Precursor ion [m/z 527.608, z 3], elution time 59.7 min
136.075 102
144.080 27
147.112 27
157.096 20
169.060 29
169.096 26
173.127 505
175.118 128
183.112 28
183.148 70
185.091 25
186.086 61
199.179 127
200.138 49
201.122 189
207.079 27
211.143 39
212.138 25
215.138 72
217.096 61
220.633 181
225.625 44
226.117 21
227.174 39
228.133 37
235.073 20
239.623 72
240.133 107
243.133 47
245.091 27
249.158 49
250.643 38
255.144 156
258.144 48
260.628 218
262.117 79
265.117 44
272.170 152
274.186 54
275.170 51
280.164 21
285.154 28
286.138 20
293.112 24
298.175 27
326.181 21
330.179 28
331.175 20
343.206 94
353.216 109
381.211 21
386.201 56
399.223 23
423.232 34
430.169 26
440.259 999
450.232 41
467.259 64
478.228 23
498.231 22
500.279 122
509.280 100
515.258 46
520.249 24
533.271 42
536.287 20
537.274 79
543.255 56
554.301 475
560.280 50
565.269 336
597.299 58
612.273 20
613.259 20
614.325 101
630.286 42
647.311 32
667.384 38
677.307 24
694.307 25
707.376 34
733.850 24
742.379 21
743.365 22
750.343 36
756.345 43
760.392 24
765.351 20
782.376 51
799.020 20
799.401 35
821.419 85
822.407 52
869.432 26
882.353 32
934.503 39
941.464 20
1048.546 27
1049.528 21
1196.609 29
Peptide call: SLGQFNLD[Dehydrated]GINPAPR
Certainty: 90%
Could also be: none
Modifications: dehydration on D8
Calculated monoisotopic mass: 1579.8107 Da
Share of listed intensity explained: 56%
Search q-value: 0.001
Neutral mass: 1579.802 Da
Order not shown by the fragments: S1-L2, D8-G9
Fragment annotation: y(4) 440.259, a(2) 173.127, y(5) 554.301, b(2) 201.122, y(4)^2+ 220.633, y(2)-NH3 255.144, y(2) 272.170, y(1) 175.118, b(3)-H2O 240.133, y(3) 343.206, y(8) 821.419, internal FN 262.117, y(5)-NH3 537.274, internal GQ 186.086, b(4) 386.201, internal NL-CO 200.138, b(3) 258.144, b(5)-H2O 515.258, b(5) 533.271, b(6)-NH3 630.286, y(9) 934.503, y(6) 667.384, internal NL 228.133, y(7)-NH3 707.376, y(4)-NH3 423.232, b(6) 647.311, b(2)-H2O 183.112, internal GIN 285.154, y(10) 1048.546, internal PA 169.096, b(7) 760.392, b(7)-NH3 743.365, y(3)-NH3 326.181, b(7)-H2O 742.379, internal LD[Dehydrated]GI 381.211

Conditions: Proteins were subjected to digestion with trypsin. MS instrument: Orbitrap Fusion Lumos | fragmentation: HCD.